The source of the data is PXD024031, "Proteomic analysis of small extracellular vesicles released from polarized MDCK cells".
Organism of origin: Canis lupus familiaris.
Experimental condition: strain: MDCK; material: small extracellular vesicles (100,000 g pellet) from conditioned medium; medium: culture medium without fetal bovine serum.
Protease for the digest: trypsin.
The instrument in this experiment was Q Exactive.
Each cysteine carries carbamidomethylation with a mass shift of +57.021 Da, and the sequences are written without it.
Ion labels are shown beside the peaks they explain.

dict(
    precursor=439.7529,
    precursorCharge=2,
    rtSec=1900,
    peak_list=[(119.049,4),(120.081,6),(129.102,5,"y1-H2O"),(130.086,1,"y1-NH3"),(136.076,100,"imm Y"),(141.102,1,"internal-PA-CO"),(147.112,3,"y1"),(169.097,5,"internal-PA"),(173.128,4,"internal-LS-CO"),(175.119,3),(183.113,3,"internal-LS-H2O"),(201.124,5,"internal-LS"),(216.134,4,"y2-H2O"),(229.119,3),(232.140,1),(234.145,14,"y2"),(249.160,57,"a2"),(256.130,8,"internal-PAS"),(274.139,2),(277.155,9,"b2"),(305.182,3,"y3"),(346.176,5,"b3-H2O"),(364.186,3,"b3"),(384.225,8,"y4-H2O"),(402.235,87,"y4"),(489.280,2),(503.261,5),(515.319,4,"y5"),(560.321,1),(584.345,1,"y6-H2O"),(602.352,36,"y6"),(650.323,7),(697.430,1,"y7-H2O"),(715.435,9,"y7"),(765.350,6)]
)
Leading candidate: YLSIPASK (99%)
Mods: none; Molecular formula: C41H67N9O12; Intensity explained: 90%; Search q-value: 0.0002; Observed mass: 877.491 Da; Order not fixed by the main ion series: none